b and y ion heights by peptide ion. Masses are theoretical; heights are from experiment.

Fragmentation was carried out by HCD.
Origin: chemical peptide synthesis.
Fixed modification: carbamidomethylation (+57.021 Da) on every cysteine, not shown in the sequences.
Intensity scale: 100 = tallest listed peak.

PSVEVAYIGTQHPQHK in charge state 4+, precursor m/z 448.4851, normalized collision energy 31
147.11: 16 "y1"
185.09: 8 "b2"
255.15: 2 "y4++"
284.17: 19 "y2"
323.67: 2 "y5++"
349.19: 3 "y9+++"
387.70: 2 "y6++"
412.23: 4 "y3"
413.20: 52 "b4"
438.23: 9 "y7++"
466.74: 100 "y8++"
509.28: 49 "y4"
512.27: 35 "b5"
523.28: 44 "y9++"
565.29: 13 "y15+++"
583.31: 31 "b6"
604.81: 18 "y10++"
640.33: 4 "y11++"
646.34: 10 "y5"
746.37: 7 "b7"
774.40: 3 "y6"
875.45: 3 "y7"
932.47: 13 "y8"
1045.55: 1 "y9"

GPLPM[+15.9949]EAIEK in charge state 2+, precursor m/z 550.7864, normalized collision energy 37
147.11: 8 "y1"
155.08: 100 "b2"
268.17: 7 "b3"
276.16: 5 "y2"
365.22: 1 "b4"
389.24: 4 "y3"
417.21: 28 "y7++"
460.28: 7 "y4"
473.75: 1 "y8++"
512.25: 1 "b5"
522.28: 1 "y9++"
589.32: 8 "y5"
712.33: 1 "b7"
736.35: 6 "y6"
825.42: 1 "b8"
833.41: 37 "y7"
946.49: 4 "y8"

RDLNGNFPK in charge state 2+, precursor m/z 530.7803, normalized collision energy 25
147.11: 26 "y1"
244.17: 100 "y2"
272.14: 4 "b2"
335.67: 4 "b6++"
385.22: 2 "b3"
391.23: 10 "y3"
409.20: 6 "b7++"
457.73: 1 "b8++"
499.26: 6 "b4"
505.28: 1 "y4"
556.28: 3 "b5"
562.30: 4 "y5"
670.33: 30 "b6"
676.34: 1 "y6"
817.40: 82 "b7"
904.45: 2 "y8"
914.45: 5 "b8"

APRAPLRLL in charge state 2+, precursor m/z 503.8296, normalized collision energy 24
132.10: 26 "y1"
245.19: 19 "y2"
325.20: 20 "b3"
381.74: 100 "b7++"
419.78: 44 "y7++"
438.28: 40 "b8++"
611.42: 20 "y5"
682.46: 45 "y6"

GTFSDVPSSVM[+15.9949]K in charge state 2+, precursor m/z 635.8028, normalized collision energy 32
147.11: 4 "y1"
159.08: 7 "b2"
294.15: 17 "y2"
306.14: 2 "b3"
332.67: 3 "y6++"
382.20: 1 "y7++"
393.18: 2 "b4"
480.25: 5 "y4"
508.20: 4 "b5"
567.28: 6 "y5"
607.27: 3 "b6"
664.33: 100 "y6"
763.40: 16 "y7"
878.43: 13 "y8"
965.46: 19 "y9"
1112.53: 4 "y10"

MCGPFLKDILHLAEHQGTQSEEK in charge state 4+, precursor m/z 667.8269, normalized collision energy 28
147.11: 18 "y1"
276.16: 19 "y2"
292.08: 41 "b2"
349.10: 8 "b3"
453.71: 8 "y8++"
498.57: 11 "y13+++"
522.24: 8 "y9++"
573.96: 12 "y15+++"
588.30: 15 "b15+++"
588.30: 15 "b10++"
612.30: 10 "y16+++"
630.98: 14 "b16+++"
649.99: 17 "b17+++"
656.83: 19 "b11++"
678.82: 19 "y12++"
692.70: 10 "y18+++"
713.37: 21 "b12++"
747.35: 32 "y13++"
774.07: 16 "y20+++"
778.36: 31 "y7"
793.08: 100 "y21+++"
798.38: 11 "b21+++"
813.41: 10 "b14++"
846.42: 59 "y22+++"
860.44: 20 "y15++"
881.94: 25 "b15++"

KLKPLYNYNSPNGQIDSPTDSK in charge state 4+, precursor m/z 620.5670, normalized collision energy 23
147.11: 2 "y1"
234.14: 8 "y2"
242.19: 3 "b2"
274.14: 4 "y5++"
317.66: 4 "y6++"
349.17: 2 "y3"
370.28: 2 "b3"
372.24: 2 "b6++"
375.17: 1 "y7++"
431.71: 10 "y8++"
450.22: 1 "y4"
478.26: 3 "b12+++"
495.74: 5 "y9++"
497.26: 20 "b13+++"
510.80: 2 "b8++"
524.25: 2 "y10++"
539.95: 7 "b14+++"
547.27: 21 "y5"
567.82: 5 "b9++"
577.65: 6 "b15+++"
611.33: 55 "b10++"
629.80: 2 "y12++"
634.30: 31 "y6"
645.00: 1 "b17+++"
659.86: 3 "b11++"
716.88: 32 "b12++"
745.39: 18 "b13++"
749.33: 100 "y7"
778.39: 3 "b21+++"
809.42: 69 "b14++"
862.42: 42 "y8"
865.96: 4 "b15++"
923.48: 4 "b16++"
990.47: 3 "y9"
1047.50: 3 "y10"

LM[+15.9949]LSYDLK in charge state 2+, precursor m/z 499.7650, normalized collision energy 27
147.11: 12 "y1"
260.20: 23 "y2"
261.13: 43 "b2"
369.71: 1 "y6++"
374.21: 7 "b3"
375.22: 8 "y3"
443.22: 14 "y7++"
461.24: 2 "b4"
538.29: 9 "y4"
625.32: 36 "y5"
738.40: 100 "y6"
852.42: 1 "b7"
885.44: 22 "y7"

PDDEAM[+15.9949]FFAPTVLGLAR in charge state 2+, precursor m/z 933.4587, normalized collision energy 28
175.12: 6 "y1"
213.09: 5 "b2"
246.16: 6 "y2"
328.11: 15 "b3"
359.24: 1 "y3"
416.26: 16 "y4"
457.16: 23 "b4"
528.19: 24 "b5"
529.35: 16 "y5"
628.41: 3 "y6"
675.23: 22 "b6"
729.46: 2 "y7"
822.30: 19 "b7"
826.51: 100 "y8"
897.55: 75 "y9"
969.37: 18 "b8"
1040.40: 23 "b9"
1044.62: 61 "y10"
1191.69: 47 "y11"
1337.57: 2 "b12"
1338.72: 23 "y12"
1409.76: 13 "y13"
1450.66: 2 "b13"
1538.80: 2 "y14"
1653.83: 2 "y15"

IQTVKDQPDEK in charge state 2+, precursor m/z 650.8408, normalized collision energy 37
147.11: 33 "y1"
242.15: 79 "b2"
276.16: 71 "y2"
343.20: 36 "b3"
391.18: 15 "y3"
407.23: 2 "b7++"
430.21: 11 "y7++"
442.27: 3 "b4"
479.75: 3 "y8++"
488.24: 100 "y4"
530.27: 8 "y9++"
594.30: 7 "y10++"
616.29: 21 "y5"
685.39: 10 "b6"
731.32: 47 "y6"
813.45: 9 "b7"
859.42: 57 "y7"
958.48: 31 "y8"
1025.53: 6 "b9"
1059.53: 70 "y9"
1154.57: 2 "b10"
1187.59: 2 "y10"